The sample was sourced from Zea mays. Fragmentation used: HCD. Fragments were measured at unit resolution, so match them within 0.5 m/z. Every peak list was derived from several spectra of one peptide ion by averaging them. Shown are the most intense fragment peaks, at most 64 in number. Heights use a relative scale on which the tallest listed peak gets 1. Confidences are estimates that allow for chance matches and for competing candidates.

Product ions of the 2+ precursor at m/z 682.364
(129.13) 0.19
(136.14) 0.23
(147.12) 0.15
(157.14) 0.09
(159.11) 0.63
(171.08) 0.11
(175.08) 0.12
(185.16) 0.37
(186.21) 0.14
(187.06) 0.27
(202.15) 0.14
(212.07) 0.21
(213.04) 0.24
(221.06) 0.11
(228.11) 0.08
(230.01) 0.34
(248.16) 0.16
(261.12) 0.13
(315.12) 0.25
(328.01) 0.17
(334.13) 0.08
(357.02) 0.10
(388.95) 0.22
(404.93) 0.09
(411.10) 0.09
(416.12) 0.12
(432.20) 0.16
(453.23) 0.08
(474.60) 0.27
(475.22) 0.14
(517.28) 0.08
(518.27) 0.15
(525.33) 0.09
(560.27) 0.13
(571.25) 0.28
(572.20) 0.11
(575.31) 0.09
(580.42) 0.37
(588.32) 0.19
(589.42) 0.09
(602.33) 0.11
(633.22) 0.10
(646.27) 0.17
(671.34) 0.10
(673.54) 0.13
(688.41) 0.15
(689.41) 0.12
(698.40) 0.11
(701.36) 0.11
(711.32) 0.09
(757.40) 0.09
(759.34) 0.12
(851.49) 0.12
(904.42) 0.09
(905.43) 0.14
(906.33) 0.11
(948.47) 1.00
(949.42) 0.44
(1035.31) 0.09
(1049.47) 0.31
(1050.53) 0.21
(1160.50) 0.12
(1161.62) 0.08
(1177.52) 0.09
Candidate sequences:
1) SVQTPYQQAITK | 99%
PTMs: none
Chemical formula: C60H98N16O20
Bond coverage: 9 of 11
Order taken from the database: S1-V2, A9-I10
Interpreted peaks:
948.47 y8
159.11 a2
949.42 y8 isotope
580.42 y10-H2O++
1049.47 y9
187.06 b2
315.12 b3
136.14 imm(Y)
1050.53 y9 isotope
129.13 y1-H2O
248.16 y2
432.20 y4
688.41 y6
147.12 y1
560.27 y5
673.54 precursor-H2O++
851.49 y7
416.12 b4
671.34 y6-NH3
525.33 y9++
1177.52 y10
904.42 a8